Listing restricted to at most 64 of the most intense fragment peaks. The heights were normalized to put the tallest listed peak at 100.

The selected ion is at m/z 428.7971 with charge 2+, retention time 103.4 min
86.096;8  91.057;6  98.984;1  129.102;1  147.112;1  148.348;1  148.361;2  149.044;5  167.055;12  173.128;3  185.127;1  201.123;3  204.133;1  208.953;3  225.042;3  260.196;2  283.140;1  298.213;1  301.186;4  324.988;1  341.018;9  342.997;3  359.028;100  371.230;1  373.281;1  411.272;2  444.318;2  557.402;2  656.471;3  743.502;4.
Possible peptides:
1) LSVLALLK 99%
Modified residues: none | Calculated mass: 855.5793 Da | Precursor error: +0.4 ppm | Bond coverage: 7 of 7 | Stretches of unproven order: none
Explained peaks:
86.10,immonium L/I
743.50,y7
201.12,b2
656.47,y6
173.13,a2
557.40,y5
444.32,y4
260.20,y2
129.10,y1-H2O
147.11,y1
373.28,y3

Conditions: Experimental condition: organism: Saccharomyces cerevisiae. Protein cleavage by trypsin. Ions fragmented via HCD.